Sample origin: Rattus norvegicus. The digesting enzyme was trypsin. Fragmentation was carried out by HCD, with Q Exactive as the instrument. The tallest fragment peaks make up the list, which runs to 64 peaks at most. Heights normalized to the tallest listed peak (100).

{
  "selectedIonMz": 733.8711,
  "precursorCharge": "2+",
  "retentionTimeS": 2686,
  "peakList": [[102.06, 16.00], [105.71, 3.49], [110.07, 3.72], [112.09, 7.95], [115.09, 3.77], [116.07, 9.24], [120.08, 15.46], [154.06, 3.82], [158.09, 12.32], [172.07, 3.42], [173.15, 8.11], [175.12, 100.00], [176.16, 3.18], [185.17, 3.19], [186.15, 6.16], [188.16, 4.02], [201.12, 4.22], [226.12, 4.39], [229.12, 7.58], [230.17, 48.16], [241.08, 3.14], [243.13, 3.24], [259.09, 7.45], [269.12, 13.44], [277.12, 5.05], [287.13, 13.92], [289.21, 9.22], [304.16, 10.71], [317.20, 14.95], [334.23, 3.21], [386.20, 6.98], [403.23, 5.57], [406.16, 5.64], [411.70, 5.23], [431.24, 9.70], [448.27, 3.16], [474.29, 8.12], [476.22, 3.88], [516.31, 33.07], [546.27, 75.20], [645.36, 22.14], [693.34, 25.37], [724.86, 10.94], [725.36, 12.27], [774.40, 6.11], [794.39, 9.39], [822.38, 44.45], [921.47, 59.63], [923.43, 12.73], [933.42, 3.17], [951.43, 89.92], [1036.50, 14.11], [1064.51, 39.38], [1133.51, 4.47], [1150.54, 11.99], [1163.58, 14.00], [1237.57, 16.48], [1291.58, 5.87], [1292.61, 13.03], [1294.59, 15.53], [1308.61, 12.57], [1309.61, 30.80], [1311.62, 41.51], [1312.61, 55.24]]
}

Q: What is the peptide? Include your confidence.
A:
1) [+229.1629]-SNDFEELVER [99%]

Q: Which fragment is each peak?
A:
y1 +R 175.12
y2 +E 304.16
y3 +V 403.23
y4 +L 516.31
y5 +E 645.36
y6 +E 774.40
y7 +F 921.47
y8 +D 1036.50
y9 +N 1150.54
b1 +[+229.1629]-S 317.20
b2 +N 431.24
b3 +D 546.27
b4 +F 693.34
b5 +E 822.38
b6 +E 951.43
b7 +L 1064.51
b8 +V 1163.58
b9 +E 1292.61
y1-NH3 158.09
y2-NH3 287.13
y3-NH3 386.20
y9-NH3 1133.51
b6-H2O 933.42
a1 289.21
a5 794.39
a6 923.43
precursor-H2O++ 724.86
precursor-NH3++ 725.36
internal-VE-CO 201.12
internal-VE 229.12
internal-EE-H2O 241.08
internal-EL 243.13
internal-EE 259.09
internal-FE 277.12
internal-FEE 406.16
imm(E) 102.06
imm(R-NH3) 112.09
imm(F) 120.08
cleaved tag 230.17

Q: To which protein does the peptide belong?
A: Interferon regulatory factor 4 (Irf4, D3ZEX6), residues 104 to 113.